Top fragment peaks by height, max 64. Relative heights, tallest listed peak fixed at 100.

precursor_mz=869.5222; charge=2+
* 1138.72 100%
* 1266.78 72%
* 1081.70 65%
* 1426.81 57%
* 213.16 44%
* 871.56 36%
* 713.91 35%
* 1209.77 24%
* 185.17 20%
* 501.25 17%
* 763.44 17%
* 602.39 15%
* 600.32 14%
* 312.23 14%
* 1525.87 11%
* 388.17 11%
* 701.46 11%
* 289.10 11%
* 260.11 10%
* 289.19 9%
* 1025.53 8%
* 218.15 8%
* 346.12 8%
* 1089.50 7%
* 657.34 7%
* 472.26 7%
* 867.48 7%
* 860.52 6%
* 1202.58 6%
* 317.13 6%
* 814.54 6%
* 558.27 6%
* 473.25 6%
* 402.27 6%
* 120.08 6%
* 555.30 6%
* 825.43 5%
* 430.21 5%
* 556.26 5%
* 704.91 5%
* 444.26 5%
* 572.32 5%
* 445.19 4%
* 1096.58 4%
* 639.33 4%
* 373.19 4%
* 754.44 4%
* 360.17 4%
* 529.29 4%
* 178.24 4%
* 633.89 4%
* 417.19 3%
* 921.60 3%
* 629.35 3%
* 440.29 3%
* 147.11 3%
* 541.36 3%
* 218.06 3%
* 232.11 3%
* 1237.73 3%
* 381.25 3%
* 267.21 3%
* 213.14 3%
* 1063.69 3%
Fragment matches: 147.11 (y1+ +K) | 218.15 (y2+ +A) | 289.19 (y3+ +A) | 402.27 (y4+ +L) | 602.39 (y6+ +SL) | 701.46 (y7+ +V) | 814.54 (y8+ +L) | 871.56 (y9+ +G) | 1081.70 (y11+ +PI) | 541.36 (y11++) | 1138.72 (y12+ +G) | 1209.77 (y13+ +A) | 1266.78 (y14+ +G) | 633.89 (y14++) | 1426.81 (y15+ +C[Carbamidomethyl]) | 713.91 (y15++) | 1525.87 (y16+ +V) | 763.44 (y16++) | 213.16 (b2+ +VL) | 312.23 (b3+ +V) | 472.26 (b4+ +C[Carbamidomethyl]) | 529.29 (b5+ +G) | 600.32 (b6+ +A) | 657.34 (b7+ +G) | 867.48 (b9+ +PI) | 1063.69 (y11-H2O+) | 704.91 (y15-H2O++) | 754.44 (y16-H2O++) | 639.33 (b7-H2O+) | 185.17 (a2+) | 444.26 (a4+) | 572.32 (a6+) | 629.35 (a7+) | 860.52 (p-H2O++) | 218.06 (internal C[Carbamidomethyl]G) | 232.11 (internal VC[Carbamidomethyl]-CO) | 260.11 (internal VC[Carbamidomethyl]) | 289.10 (internal C[Carbamidomethyl]GA) | 317.13 (internal VC[Carbamidomethyl]G) | 346.12 (internal C[Carbamidomethyl]GAG) | 373.19 (internal LVC[Carbamidomethyl]) | 381.25 (internal PIGL) | 388.17 (internal VC[Carbamidomethyl]GA) | 430.21 (internal LVC[Carbamidomethyl]G)
Peptide: VLVC[Carbamidomethyl]GAGPIGLVSLLAAK [very high]
Modified residues: carbamidomethylation on C4; Calculated monoisotopic mass: 1737.0223 Da; Intensity explained: 87%; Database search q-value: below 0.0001; Precursor neutral mass: 1737.030 Da; Order taken from the database: V1-L2, P8-I9, S13-L14

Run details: Digestion: trypsin. Instrument and fragmentation method: Orbitrap Fusion Lumos, HCD.